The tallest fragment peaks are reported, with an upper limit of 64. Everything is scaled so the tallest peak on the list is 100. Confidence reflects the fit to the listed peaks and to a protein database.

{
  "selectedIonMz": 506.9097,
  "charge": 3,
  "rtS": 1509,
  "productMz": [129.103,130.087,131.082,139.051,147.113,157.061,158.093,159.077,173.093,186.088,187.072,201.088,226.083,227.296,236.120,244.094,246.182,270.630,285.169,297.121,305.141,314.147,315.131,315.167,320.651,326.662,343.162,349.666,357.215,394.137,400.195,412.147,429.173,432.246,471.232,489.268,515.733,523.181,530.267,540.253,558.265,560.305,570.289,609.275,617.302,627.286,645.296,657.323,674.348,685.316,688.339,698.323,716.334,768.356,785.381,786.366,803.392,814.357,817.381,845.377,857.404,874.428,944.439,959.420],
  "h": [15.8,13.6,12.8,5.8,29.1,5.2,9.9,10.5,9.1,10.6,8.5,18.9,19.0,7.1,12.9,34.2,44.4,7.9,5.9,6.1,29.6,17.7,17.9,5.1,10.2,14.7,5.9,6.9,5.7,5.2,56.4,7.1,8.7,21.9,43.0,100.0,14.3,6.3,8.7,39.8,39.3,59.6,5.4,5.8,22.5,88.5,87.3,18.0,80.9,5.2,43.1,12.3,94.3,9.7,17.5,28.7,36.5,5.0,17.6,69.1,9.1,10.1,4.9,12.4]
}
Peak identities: y5 489.268, b7 716.334, b6-H2O 627.286, b6 645.296, y7 674.348, b8 845.377, y6 560.305, b3 400.195, y2 246.182, a7 688.339, b4 471.232, b5-H2O 540.253, b5 558.265, y8 803.392, internal QD 244.094, y1 147.113, y8-NH3 786.366, a6 617.302, y4 432.246, internal AE 201.088, y7-NH3 657.323, internal QDA 315.131, b6-H2O 2+ 314.147, a8 817.381, y8-H2O 785.381, y1-H2O 129.103, b10 2+ 515.733, y1-NH3 130.087, b4 2+ 236.120, internal AS-CO 131.082, b9 959.420, b7-H2O 698.323, internal NA 186.088, internal AS 159.077, y9 874.428, internal NA-CO 158.093, y9-NH3 857.404, internal AE-CO 173.093, a5 530.267, internal DA 187.072, b5-H2O 2+ 270.630, b7-H2O 2+ 349.666, internal GGEV 343.162, b2 285.169, y13-NH3 2+ 609.275, y3-H2O 357.215, y10-NH3 944.439
Interpretation: RQDASSAENAGGEVK
Match confidence: 99%
Formula: C59H99N21O26
Theoretical neutral mass: 1517.7070 Da
Precursor error: +0.2 ppm
Explained intensity: 90%
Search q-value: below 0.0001
Neutral mass: 1517.707 Da

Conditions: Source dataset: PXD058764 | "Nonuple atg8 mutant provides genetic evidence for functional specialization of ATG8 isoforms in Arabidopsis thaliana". This one is from Arabidopsis thaliana. Peptides were generated by digestion with trypsin. Fragmentation was carried out by HCD, with Orbitrap Exploris 480 as the instrument.